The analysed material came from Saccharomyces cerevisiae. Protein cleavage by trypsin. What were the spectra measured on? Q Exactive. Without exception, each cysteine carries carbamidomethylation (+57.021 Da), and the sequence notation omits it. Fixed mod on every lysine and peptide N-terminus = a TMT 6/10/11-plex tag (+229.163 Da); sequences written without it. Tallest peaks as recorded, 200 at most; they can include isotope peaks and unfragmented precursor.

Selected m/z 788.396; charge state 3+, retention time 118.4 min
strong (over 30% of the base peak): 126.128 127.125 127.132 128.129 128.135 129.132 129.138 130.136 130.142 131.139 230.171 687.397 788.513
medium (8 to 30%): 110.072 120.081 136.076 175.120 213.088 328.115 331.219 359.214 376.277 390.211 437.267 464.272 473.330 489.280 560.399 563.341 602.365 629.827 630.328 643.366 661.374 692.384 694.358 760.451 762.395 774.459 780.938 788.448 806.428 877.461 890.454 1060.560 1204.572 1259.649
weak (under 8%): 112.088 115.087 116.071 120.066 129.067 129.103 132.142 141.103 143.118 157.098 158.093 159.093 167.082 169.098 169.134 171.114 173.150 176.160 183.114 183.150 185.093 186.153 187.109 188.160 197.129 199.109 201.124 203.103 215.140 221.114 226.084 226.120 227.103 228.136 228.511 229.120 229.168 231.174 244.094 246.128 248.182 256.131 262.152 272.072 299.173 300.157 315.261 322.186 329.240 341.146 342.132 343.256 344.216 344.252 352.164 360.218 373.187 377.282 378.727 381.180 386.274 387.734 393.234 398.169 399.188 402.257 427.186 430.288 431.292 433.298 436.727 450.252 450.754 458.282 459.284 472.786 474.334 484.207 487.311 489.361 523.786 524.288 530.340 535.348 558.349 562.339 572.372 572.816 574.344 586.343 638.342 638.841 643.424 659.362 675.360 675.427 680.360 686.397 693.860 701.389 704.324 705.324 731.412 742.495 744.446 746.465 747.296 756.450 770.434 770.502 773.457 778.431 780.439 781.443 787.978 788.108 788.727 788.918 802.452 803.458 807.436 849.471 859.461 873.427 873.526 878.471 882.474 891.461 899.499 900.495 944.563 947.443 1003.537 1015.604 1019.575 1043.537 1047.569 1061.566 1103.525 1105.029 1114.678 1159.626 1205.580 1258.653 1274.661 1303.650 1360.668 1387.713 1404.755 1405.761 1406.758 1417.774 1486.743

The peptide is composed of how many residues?
19 residues in total.

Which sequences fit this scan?
1. YAVENAPDDVGIQCLVQSR	99%

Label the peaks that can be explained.
175.120 [y1], 262.152 [y2], 390.211 [y3], 489.280 [y4], 602.365 [y5], 762.395 [y6], 890.454 [y7], 1003.537 [y8], 1060.560 [y9], 1159.626 [y10], 1274.661 [y11], 1486.743 [y13], 393.234 [b1], 464.272 [b2], 563.341 [b3], 692.384 [b4], 806.428 [b5], 877.461 [b6], 1204.572 [b9], 1303.650 [b10], 1360.668 [b11], 158.093 [y1-NH3], 373.187 [y3-NH3], 873.427 [y7-NH3], 436.727 [y7-H2O^2+], 1043.537 [y9-NH3], 859.461 [b6-H2O], 535.348 [a3], 778.431 [a5], 849.471 [a6], 299.173 [int. GIQ], 300.157 [int. AVE], 328.115 [int. PDD], 398.169 [int. NAPD], 427.186 [int. PDDV], 484.207 [int. PDDVG], 112.088 [R-NH3 immonium], 136.076 [Y immonium], 230.171 [cleaved tag], 126.128 [tag reporter], 127.125 [tag reporter], 127.132 [tag reporter], 128.129 [tag reporter], 128.135 [tag reporter], 129.132 [tag reporter], 129.138 [tag reporter], 130.136 [tag reporter], 130.142 [tag reporter], 131.139 [tag reporter], 132.142 [tag reporter isotope], 231.174 [cleaved tag isotope], 807.436 [b5 isotope], 878.471 [b6 isotope], 891.461 [y7 isotope], 1061.566 [y9 isotope], 1205.580 [b9 isotope]

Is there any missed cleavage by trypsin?
The peptide contains none.

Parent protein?
2-isopropylmalate synthase 2, mitochondrial (LEU9, Q12166), residues 115 to 133.

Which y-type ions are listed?
y1, y2, y3, y4, y5, y6, y7, y8, y9, y10, y11 and y13.